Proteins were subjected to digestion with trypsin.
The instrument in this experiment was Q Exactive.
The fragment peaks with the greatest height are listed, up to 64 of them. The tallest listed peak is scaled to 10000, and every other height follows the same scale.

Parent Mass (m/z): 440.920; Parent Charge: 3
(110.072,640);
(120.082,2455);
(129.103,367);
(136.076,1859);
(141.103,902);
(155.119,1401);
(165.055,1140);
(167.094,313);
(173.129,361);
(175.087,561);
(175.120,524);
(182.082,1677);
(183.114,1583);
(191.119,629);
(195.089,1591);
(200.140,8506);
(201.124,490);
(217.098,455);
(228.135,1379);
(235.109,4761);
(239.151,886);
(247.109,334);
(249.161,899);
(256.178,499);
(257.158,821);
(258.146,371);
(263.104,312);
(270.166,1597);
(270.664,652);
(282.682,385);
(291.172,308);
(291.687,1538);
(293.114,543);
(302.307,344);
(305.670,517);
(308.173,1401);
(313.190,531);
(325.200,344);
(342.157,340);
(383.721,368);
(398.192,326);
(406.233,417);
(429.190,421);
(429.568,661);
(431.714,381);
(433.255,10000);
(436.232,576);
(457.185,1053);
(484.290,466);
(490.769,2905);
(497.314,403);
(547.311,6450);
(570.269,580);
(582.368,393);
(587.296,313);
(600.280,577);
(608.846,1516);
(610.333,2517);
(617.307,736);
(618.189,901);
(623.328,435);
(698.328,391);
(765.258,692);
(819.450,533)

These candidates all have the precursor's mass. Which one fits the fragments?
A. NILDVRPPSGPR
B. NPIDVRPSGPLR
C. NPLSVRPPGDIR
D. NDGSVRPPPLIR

Answer: A, NILDVRPPSGPR.

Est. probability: 99%
Fragment annotation:
y1: 175.120
y6: 610.333
y6(2+): 305.670
y7(2+): 383.721
y8(2+): 433.255
y9(2+): 490.769
y10(2+): 547.311
b2: 228.135
a2: 200.140
internal VR: 256.178
internal LDVR: 484.290